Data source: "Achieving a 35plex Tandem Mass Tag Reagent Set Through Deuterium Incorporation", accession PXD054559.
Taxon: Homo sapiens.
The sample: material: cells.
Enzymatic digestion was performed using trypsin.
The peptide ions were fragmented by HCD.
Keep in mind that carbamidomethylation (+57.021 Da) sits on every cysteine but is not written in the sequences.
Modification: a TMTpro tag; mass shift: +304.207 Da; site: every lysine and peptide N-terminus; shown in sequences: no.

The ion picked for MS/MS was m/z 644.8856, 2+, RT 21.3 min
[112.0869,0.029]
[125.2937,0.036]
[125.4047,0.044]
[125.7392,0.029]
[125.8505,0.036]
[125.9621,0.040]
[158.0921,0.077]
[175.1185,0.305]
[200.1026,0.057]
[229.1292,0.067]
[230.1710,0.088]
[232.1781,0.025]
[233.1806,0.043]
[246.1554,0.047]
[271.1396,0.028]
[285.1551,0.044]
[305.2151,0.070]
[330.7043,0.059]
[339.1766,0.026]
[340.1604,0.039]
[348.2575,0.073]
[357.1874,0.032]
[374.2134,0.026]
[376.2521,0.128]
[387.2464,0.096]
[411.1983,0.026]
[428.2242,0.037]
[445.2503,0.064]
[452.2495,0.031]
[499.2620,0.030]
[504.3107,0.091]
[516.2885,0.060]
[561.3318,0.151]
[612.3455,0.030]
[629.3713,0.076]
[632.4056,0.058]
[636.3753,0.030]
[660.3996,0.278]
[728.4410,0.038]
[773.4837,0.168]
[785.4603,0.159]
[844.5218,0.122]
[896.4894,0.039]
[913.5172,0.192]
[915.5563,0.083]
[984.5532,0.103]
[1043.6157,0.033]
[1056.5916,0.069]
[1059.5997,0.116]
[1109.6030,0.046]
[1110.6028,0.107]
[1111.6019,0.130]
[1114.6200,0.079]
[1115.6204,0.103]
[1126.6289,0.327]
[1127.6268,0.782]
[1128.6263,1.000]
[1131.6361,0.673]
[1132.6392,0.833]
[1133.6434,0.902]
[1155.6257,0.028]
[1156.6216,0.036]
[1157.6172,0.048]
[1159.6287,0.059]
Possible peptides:
1. AQGVLAAQAR (secure)
PTMs: only the fixed ones | Chemical formula: C49[13C]7H98N16[15N]2O16 | Precursor error: -1.3 ppm | Bonds covered: 9 of 9 | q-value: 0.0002 | Protein: Laminin subunit beta-2 (LAMB2, P55268) | Taxon: Homo sapiens | Precursor neutral mass: 1287.757 Da
Interpreted peaks:
112.0869,immonium R-NH3
158.0921,y1-NH3
175.1185,y1
229.1292,y2-NH3
246.1554,y2
271.1396,AAQ internal
285.1551,QGV internal
305.2151,cleaved tag
348.2575,a1
357.1874,y3-NH3
374.2134,y3
376.2521,b1
428.2242,y4-NH3
445.2503,y4
499.2620,y5-NH3
504.3107,b2
516.2885,y5
561.3318,b3
612.3455,y6-NH3
629.3713,y6
632.4056,a4
636.3753,precursor-NH3(2+)
660.3996,b4
728.4410,y7
773.4837,b5
785.4603,y8
844.5218,b6
896.4894,y9-NH3
913.5172,y9
915.5563,b7
1043.6157,b8